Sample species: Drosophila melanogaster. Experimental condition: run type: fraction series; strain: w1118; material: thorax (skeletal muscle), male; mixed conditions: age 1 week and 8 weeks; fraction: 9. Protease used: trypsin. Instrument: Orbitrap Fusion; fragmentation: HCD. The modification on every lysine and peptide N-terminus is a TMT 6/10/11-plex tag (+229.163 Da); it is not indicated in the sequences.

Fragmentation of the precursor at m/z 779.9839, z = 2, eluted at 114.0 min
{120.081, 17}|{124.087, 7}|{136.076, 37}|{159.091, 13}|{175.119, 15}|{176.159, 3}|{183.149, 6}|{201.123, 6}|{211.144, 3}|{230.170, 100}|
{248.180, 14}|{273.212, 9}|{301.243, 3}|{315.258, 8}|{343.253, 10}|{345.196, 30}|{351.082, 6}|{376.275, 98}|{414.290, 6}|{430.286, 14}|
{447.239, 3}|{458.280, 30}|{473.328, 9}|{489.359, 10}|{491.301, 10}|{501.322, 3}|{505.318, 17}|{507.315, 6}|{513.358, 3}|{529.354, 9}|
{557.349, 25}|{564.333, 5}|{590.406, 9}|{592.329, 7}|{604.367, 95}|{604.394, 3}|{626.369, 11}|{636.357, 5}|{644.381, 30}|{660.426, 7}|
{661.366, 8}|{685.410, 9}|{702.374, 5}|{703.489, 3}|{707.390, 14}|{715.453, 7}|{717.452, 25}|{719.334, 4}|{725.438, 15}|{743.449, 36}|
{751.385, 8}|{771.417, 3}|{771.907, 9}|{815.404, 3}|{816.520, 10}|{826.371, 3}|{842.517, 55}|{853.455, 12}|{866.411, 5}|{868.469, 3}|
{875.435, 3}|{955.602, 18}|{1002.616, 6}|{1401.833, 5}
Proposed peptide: DLVSVVIPMK
Conf.: high
Modified residues: only the fixed ones | Precursor error: -2.4 ppm | Backbone bonds with an ion: 9 of 9 | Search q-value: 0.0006 | Protein match: GH16847p (Tbc1d8-9, Q9VP46) | Position in protein: 332-341 | Taxon: Drosophila melanogaster | Neutral mass: 1557.953 Da | Order not shown by the fragments: none
What each peak is: 230.170 -> intact tag; 376.275 -> y1+; 604.367 -> y3+; 842.517 -> b6+; 743.449 -> b5+; 458.280 -> b2+; 345.196 -> b1+; 644.381 -> b4+; 717.452 -> y4+; 557.349 -> b3+; 955.602 -> b7+; 725.438 -> b5-H2O+; 430.286 -> a2+; 626.369 -> b4-H2O+; 816.520 -> y5+; 529.354 -> a3+; 715.453 -> a5+; 507.315 -> y2+; 1002.616 -> y7+; 183.149 -> int. IP-CO; 211.144 -> int. IP